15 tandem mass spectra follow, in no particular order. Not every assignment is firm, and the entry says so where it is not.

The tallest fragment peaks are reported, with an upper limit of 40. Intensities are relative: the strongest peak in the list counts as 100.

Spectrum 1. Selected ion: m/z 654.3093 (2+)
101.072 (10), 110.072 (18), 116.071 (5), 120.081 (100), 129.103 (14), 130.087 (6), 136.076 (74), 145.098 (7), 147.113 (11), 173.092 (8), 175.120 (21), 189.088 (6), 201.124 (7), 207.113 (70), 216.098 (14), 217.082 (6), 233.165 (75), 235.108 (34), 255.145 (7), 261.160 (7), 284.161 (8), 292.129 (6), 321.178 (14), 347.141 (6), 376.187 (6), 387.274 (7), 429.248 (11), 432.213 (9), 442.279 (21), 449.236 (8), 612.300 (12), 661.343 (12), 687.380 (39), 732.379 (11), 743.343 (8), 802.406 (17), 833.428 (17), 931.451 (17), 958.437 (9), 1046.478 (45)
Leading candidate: AYLSQMYQSSK at M+2 (confidence 98%)
Mods: none | Formula: C57H88N14O19S | Monoisotopic mass: 1304.6071 Da | Explained intensity: 37% | Species: Neurospora crassa | Residues the ladder does not order: A1-Y2, S4-Q5
Assignments:
mz,ion
101.072,imm(Q)
129.103,y1-H2O
130.087,y1-NH3
136.076,imm(Y)
147.113,y1
207.113,a2
235.108,b2
321.178,y3
347.141,SQM internal
432.213,y4-NH3
449.236,y4
612.300,y5
743.343,y6
958.437,y8

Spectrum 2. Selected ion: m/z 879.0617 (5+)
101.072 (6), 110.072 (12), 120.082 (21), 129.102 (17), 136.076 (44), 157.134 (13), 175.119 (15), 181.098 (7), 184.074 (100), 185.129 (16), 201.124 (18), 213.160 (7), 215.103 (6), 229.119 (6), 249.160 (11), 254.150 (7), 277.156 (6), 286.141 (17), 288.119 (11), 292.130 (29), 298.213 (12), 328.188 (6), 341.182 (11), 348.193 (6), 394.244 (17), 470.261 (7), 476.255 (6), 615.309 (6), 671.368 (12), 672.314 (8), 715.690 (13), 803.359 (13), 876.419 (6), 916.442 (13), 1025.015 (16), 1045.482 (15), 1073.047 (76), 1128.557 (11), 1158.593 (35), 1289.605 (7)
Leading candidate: LSASLAQSLTADIVDAVLAIYQPPAKPDLHMIEIMTMQHR at M+3 (confidence 80%); or LSASLAQSLTADIVDAVLAIYQ(deam)PPAKPDLHMIEIMTMQHR at M+2 (confidence 5%)
Deamidation and a 13C precursor both add about 1 Da.
Species: Neurospora crassa
Assignments (first sequence):
mz,ion
110.072,imm(H)
136.076,imm(Y)
157.134,LA-CO internal
175.119,y1
185.129,LA internal
201.124,b2
213.160,IV internal
215.103,VD internal
229.119,DI internal
254.150,b3-H2O
286.141,y4^2+
288.119,TAD internal
292.130,YQ internal
298.213,LAI internal
341.182,b4-H2O
394.244,PPAK internal
671.368,b7
672.314,y5
715.690,y18^3+
803.359,y6
876.419,y14^2+
916.442,y7
1045.482,y8
1073.047,y18^2+
1128.557,y19-NH3^2+
1158.593,b12
1289.605,y10

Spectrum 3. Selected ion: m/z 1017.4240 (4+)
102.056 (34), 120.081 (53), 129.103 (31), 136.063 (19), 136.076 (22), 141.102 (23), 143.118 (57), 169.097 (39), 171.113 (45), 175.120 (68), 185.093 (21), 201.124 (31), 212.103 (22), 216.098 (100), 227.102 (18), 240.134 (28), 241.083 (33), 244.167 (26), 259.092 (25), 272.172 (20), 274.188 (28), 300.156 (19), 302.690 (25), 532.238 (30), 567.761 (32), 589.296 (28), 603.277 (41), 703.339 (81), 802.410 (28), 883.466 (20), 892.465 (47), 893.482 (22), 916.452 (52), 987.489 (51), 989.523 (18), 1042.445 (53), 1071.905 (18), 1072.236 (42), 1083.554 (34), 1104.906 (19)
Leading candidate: GLEAS(ph)YEVLGDPS(ph)HSEATSGSEDVEEELANVNGEEVR at M+2 (confidence 10%); or GLEAS(ph)YEVLGDPSHS(ph)EATSGSEDVEEELANVNGEEVR at M+2 (confidence 10%); or GLEAS(ph)YEVLGDPSHSEATS(ph)GSEDVEEELANVNGEEVR at M+2 (confidence 10%); or GLEAS(ph)YEVLGDPSHSEATSGS(ph)EDVEEELANVNGEEVR at M+2 (confidence 10%)
The site of the modification is ambiguous.
Assignments (first sequence):
mz,ion
102.056,imm(E)
136.076,imm(Y)
143.118,a2
171.113,b2
175.120,y1
241.083,EE-H2O internal
259.092,EE internal
274.188,y2
300.156,b3
589.296,y5
603.277,b6-H3PO4
703.339,y6
802.410,y7
916.452,y8
987.489,y9
1042.445,b9
1083.554,y10-NH3

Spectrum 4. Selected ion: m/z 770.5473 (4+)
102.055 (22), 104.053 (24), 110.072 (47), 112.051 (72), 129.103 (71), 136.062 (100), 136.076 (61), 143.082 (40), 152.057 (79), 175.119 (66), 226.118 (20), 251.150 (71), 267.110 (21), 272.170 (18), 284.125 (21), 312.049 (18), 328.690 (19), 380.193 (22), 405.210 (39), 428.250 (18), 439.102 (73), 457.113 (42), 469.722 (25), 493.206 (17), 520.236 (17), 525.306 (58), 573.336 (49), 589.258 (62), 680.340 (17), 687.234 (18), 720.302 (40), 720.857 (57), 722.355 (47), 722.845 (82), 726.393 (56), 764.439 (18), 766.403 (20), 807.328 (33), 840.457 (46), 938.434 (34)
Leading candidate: LHEGSGTGDGYDPEHETSESSSMS(ph)DTER at M+2 (confidence 90%)
Mods: phosphorylation on S24 | Formula: C118H178N35O58PS | Monoisotopic mass: 3076.1513 Da | Explained intensity: 32% | Species: Neurospora crassa | Residues the ladder does not order: L1-H2, G4-M23, T26-E27
Assignments:
mz,ion
102.055,imm(E)
104.053,imm(M)
110.072,imm(H)
136.076,imm(Y)
175.119,y1
251.150,b2
380.193,b3
405.210,y3
493.206,PEHE internal
520.236,y4
589.258,y5-H3PO4
687.234,y5
720.302,y6-H3PO4
807.328,y7-H3PO4

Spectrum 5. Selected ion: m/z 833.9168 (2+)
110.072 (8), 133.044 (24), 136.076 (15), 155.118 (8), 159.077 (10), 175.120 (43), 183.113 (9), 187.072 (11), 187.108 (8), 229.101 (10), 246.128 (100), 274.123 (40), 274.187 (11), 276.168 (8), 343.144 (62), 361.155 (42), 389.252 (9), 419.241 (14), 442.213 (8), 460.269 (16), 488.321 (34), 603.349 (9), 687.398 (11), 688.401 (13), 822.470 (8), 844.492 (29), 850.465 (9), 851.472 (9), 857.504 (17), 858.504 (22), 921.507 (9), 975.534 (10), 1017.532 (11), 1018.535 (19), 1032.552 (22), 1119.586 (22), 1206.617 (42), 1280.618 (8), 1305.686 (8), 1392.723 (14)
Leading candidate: C(cam)LSVSSGMGALDVITR at M+1 (confidence 99%)
Mods: carbamidomethylation on C1 | Formula: C68H120N20O24S2 | Monoisotopic mass: 1664.8226 Da | Explained intensity: 68% | Species: Neurospora crassa | Residues the ladder does not order: C1-L2, G9-L11
Assignments:
mz,ion
133.044,a1
175.120,y1
187.108,SV internal
246.128,a2
274.123,b2
276.168,y2
343.144,b3-H2O
361.155,b3
389.252,y3
442.213,b4-H2O
488.321,y4
603.349,y5
844.492,y8
975.534,y9
1032.552,y10
1119.586,y11
1206.617,y12
1305.686,y13
1392.723,y14

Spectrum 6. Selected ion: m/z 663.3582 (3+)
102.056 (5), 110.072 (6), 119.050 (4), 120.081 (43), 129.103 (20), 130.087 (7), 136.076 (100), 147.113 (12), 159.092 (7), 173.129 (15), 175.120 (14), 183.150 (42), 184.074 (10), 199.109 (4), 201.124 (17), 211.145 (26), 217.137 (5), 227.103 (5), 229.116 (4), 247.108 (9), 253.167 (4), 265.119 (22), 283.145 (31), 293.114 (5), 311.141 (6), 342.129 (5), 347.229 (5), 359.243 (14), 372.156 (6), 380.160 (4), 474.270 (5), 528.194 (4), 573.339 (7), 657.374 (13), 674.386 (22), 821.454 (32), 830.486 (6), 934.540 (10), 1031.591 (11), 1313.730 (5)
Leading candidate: YFSLYPEDADKVVLSIK at M+1 (confidence 70%)
Assignments:
mz,ion
102.056,imm(E)
120.081,imm(F)
129.103,y1-H2O
130.087,y1-NH3
136.076,imm(Y)
147.113,y1
283.145,a2
311.141,b2
342.129,PED internal
347.229,y3
380.160,b3-H2O
528.194,PEDAD internal
657.374,y12^2+
1313.730,y12

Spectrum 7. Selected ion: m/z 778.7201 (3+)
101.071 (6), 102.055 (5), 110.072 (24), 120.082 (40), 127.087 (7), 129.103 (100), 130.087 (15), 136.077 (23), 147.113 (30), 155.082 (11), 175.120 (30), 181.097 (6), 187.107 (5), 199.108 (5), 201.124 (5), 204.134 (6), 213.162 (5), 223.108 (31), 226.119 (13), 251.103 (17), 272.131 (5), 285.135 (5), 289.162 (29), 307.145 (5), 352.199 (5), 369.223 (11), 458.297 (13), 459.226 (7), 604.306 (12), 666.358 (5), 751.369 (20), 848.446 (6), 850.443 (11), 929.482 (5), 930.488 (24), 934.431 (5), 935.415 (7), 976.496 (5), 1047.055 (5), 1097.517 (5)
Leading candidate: SYITHFHPEQDKVFSLDNR at M+1 (confidence 90%)
Mods: none | Formula: C105H153N29O32 | Monoisotopic mass: 2332.1236 Da | Explained intensity: 46% | Species: Neurospora crassa | Residues the ladder does not order: S1-Y2, I3-K12, S15-D17
Assignments:
mz,ion
101.071,imm(Q)
102.055,imm(E)
110.072,imm(H)
120.082,imm(F)
136.077,imm(Y)
175.120,y1
201.124,SL internal
223.108,a2
251.103,b2
285.135,HF internal
289.162,y2
352.199,ITH internal
604.306,y5
751.369,y6
850.443,y7

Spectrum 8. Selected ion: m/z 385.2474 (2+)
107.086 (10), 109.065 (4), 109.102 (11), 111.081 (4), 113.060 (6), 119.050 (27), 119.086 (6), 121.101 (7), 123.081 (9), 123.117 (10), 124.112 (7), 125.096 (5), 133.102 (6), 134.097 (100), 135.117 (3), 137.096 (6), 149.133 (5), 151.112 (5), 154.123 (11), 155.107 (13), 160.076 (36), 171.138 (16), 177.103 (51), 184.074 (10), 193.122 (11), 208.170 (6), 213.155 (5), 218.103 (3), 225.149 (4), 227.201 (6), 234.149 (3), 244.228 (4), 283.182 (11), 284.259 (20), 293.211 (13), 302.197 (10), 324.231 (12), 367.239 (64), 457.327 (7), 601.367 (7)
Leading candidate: unassigned

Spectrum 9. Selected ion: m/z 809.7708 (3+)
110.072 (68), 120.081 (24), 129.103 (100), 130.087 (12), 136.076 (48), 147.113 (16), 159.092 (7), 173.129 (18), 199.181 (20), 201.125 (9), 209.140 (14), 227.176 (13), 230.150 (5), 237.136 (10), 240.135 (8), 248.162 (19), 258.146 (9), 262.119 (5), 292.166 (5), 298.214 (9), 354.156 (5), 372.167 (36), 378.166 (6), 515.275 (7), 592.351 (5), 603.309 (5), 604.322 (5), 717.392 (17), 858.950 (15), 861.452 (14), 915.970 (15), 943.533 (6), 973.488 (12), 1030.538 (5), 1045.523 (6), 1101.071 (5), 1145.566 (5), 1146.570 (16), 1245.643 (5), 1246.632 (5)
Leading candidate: IIAAIDNPADIC(cam)VISAR(me)PYGQR (confidence 30%)
Assignments:
mz,ion
136.076,imm(Y)
199.181,a2
227.176,b2
298.214,b3
717.392,y12^2+
858.950,y15^2+
915.970,y16^2+
973.488,y17^2+
1101.071,y20^2+

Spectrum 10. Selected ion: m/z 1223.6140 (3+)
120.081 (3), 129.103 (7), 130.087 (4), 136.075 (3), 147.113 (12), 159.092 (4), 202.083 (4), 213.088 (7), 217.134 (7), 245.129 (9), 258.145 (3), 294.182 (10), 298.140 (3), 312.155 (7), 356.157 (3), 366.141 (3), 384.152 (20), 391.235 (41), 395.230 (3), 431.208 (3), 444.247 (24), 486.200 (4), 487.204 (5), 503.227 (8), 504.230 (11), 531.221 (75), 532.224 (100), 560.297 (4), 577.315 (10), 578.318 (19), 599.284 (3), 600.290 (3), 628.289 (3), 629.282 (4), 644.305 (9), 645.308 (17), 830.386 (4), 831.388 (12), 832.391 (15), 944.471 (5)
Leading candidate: DGSAINAAVQN(deam)VVDLYGAPDVLVNSAGIADSNIPAEK (confidence 15%); or DGSAINAAVQNVVDLYGAPDVLVN(deam)SAGIADSNIPAEK (confidence 15%); or DGSAINAAVQNVVDLYGAPDVLVNSAGIADSNIPAEK at M+1 (confidence 10%)
Deamidation and a 13C precursor both add about 1 Da.
Assignments (first sequence):
mz,ion
129.103,y1-H2O
130.087,y1-NH3
136.075,imm(Y)
147.113,y1
258.145,y2-H2O
444.247,y4
629.282,b7
944.471,y9

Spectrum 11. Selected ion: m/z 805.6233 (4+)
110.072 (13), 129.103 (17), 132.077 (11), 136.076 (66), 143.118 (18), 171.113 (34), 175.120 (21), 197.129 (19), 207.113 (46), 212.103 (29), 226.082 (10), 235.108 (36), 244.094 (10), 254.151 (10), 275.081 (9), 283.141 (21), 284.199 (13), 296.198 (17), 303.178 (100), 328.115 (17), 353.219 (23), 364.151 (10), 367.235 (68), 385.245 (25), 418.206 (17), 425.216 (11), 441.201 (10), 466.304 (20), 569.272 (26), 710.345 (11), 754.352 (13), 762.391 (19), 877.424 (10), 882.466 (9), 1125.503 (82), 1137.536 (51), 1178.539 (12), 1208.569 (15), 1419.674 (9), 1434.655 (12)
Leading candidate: YAENPDDLKPWENLNPNAPYDSHIYSR at M+1 (confidence 30%); or YAENPDDLKPWENLN(deam)PNAPYDSHIYSR (confidence 20%); or YAENPDDLKPWEN(deam)LNPNAPYDSHIYSR (confidence 20%); or YAEN(deam)PDDLKPWENLNPNAPYDSHIYSR (confidence 15%)
Deamidation and a 13C precursor both add about 1 Da.
Species: Neurospora crassa
Assignments (first sequence):
mz,ion
110.072,imm(H)
136.076,imm(Y)
175.120,y1
207.113,a2
212.103,NP internal
226.082,EN-H2O internal
235.108,b2
244.094,EN internal
283.141,PNA internal
328.115,PDD internal
364.151,b3
425.216,y3
441.201,PDDL internal
569.272,y9^2+
710.345,y12^2+
754.352,PWENLN internal
762.391,y6
877.424,y7
1137.536,y9
1208.569,y10
1419.674,y12

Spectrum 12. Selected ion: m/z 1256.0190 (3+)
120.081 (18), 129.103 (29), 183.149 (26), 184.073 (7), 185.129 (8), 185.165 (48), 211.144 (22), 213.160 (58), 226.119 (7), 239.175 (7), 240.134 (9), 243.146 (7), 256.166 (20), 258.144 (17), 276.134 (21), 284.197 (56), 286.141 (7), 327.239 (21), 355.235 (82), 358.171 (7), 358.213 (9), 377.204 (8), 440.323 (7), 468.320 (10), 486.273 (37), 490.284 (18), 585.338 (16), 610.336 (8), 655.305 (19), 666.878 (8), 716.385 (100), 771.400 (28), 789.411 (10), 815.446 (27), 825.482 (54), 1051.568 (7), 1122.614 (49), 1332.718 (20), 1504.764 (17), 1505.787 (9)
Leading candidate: VIAAINKDPEAPIFQVADVGLVGDLFEKVPELTEK at M+1 (confidence 85%)
Mods: none | Formula: C173H278N40O53 | Monoisotopic mass: 3764.0288 Da | Explained intensity: 90% | Species: Neurospora crassa | Residues the ladder does not order: V1-I2, N6-D8, P9-E10, F14-V22, G23-D24, L25-K28, P30-E31, T33-K35
Assignments:
mz,ion
120.081,imm(F)
129.103,y1-H2O
183.149,PI-CO internal
185.129,IA internal
185.165,a2
211.144,PI internal
213.160,b2
243.146,NK internal
256.166,IAA internal
258.144,y2-H2O
276.134,FQ internal
284.197,b3
286.141,VAD internal
327.239,a4
355.235,b4
358.171,NKD internal
358.213,PIF internal
377.204,y3
440.323,a5
468.320,b5
486.273,PIFQ internal
490.284,y4
585.338,PIFQV internal
610.336,b12^2+
666.878,b13^2+
716.385,y6
815.446,y7
825.482,b8
1051.568,b10
1122.614,b11
1332.718,y11
1504.764,y13

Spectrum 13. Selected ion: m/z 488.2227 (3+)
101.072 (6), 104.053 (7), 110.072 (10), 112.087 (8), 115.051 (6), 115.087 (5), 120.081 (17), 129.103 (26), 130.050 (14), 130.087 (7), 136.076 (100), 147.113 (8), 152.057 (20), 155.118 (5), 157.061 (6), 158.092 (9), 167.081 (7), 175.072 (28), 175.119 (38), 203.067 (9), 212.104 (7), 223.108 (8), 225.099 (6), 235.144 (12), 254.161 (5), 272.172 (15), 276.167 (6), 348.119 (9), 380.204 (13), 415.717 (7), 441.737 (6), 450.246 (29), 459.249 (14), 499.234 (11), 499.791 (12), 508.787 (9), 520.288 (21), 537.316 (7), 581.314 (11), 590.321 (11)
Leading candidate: DSYVPRGS(ph)PTFR at M+1 (confidence 70%)
Assignments:
mz,ion
112.087,imm(R-NH3)
120.081,imm(F)
136.076,imm(Y)
158.092,y1-NH3
175.072,a2
175.119,y1
203.067,b2
254.161,PR internal
348.119,b3-H2O
450.246,y8-H3PO4^2+
499.234,y8^2+
520.288,y4
581.314,y10-H3PO4^2+

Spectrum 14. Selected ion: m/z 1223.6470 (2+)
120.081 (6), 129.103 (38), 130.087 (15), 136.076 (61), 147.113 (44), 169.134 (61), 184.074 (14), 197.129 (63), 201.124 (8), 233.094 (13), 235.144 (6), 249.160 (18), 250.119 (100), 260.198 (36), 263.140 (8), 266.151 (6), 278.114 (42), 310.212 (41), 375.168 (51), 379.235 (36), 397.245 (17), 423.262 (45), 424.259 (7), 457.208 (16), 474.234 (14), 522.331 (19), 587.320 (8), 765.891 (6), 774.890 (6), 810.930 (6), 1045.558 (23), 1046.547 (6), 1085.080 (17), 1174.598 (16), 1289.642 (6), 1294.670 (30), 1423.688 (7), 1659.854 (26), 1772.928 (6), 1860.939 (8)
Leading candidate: NYPVLSIGSLLDEPFTGVVYLK + a sodium ion in place of a proton (+21.982 Da) (site open) (confidence 90%)
Species: Neurospora crassa
Assignments:
mz,ion
120.081,imm(F)
129.103,y1-H2O
130.087,y1-NH3
136.076,imm(Y)
147.113,y1
169.134,PV-CO internal
197.129,PV internal
201.124,LS internal
235.144,VY-CO internal
250.119,a2
260.198,y2
263.140,VY internal
278.114,b2
310.212,PVL internal
375.168,b3
397.245,PVLS internal
423.262,y3
457.208,b4-NH3
474.234,b4
522.331,y4
587.320,b5
1085.080,y20^2+
1289.642,y11
1294.670,b12
1423.688,b13
1659.854,y15
1772.928,y16

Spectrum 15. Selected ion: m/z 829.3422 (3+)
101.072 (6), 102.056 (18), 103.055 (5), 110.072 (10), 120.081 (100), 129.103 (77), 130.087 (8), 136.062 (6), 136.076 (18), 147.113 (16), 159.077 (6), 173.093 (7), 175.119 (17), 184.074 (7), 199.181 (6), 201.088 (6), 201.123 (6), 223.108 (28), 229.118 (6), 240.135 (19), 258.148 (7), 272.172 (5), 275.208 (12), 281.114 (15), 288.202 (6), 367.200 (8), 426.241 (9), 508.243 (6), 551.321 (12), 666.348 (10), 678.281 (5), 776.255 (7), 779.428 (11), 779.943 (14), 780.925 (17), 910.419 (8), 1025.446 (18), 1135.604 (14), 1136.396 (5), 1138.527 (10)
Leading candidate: SYKEADS(ph)DEELLDDDEFEKK at M+1 (confidence 70%); or S(ph)YKEADSDEELLDDDEFEKK at M+1 (confidence 10%); or SY(ph)KEADSDEELLDDDEFEKK at M+1 (confidence 5%)
The site of the modification is ambiguous.
Species: Neurospora crassa
Assignments (first sequence):
mz,ion
102.056,imm(E)
120.081,imm(F)
129.103,y1-H2O
130.087,y1-NH3
136.076,imm(Y)
147.113,y1
173.093,EA-CO internal
201.088,EA internal
201.123,LD-CO internal
223.108,a2
229.118,LD internal
240.135,KE-H2O internal
258.148,KE internal
275.208,y2
508.243,b4
551.321,y4
910.419,y7
1025.446,y8
1138.527,y9

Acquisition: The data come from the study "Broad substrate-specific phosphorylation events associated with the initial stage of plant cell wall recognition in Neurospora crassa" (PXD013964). Organism of origin: Neurospora crassa. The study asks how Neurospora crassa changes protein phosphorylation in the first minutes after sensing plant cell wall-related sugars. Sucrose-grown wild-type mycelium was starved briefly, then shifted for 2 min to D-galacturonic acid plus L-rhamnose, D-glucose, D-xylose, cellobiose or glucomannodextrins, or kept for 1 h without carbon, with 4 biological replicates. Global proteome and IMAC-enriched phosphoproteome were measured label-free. Proteolytic enzyme: trypsin. Acquisition was done on Q Exactive.